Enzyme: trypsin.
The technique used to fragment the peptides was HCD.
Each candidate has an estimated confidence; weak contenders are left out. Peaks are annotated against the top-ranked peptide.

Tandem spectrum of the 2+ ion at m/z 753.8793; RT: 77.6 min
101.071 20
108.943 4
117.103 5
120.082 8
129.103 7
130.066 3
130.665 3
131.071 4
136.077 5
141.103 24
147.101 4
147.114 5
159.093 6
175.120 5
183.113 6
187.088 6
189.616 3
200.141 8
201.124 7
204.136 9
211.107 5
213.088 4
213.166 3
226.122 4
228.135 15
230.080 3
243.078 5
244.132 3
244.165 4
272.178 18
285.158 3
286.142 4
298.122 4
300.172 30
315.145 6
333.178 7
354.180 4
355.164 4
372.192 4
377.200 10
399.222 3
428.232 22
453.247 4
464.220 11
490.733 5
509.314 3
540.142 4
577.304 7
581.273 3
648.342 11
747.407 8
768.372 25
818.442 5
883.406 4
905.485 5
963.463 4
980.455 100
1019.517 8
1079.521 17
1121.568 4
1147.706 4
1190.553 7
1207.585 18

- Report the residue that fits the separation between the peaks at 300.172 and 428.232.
  Measured gap 128.060 versus residue mass 128.059: a match to glutamine (Q).

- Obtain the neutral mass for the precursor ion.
  That works out to 1505.744 Da: (m/z − 1.00728) × 2.

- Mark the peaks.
  175.120: y1 | 377.200: y3 | 768.372: y6 | 883.406: y7 | 980.455: y8 | 490.733: y8²⁺ | 1079.521: y9 | 1207.585: y10 | 300.172: b2 | 428.232: b3 | 1190.553: y10-NH3 | 272.178: a2 | 200.141: int(QV-CO) | 213.088: int(PD) | 228.135: int(QV) | 315.145: int(WQ) | 101.071: imm. Q | 136.077: imm. Y | 159.093: imm. W

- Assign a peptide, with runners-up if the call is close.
  LWQVPDIYDMAR
How sure: almost certain
Competing matches: none close

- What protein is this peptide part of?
  Cytochrome oxidase assembly protein SHY1 (SHY1, P53266), residues 229 to 240.

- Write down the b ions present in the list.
  b2 and b3.

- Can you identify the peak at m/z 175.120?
  That's y1 at m/z 175.120, in other words the last residue (R), charge 1+.

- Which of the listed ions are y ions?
  y1, y3, y6, y7, y8, y9 and y10.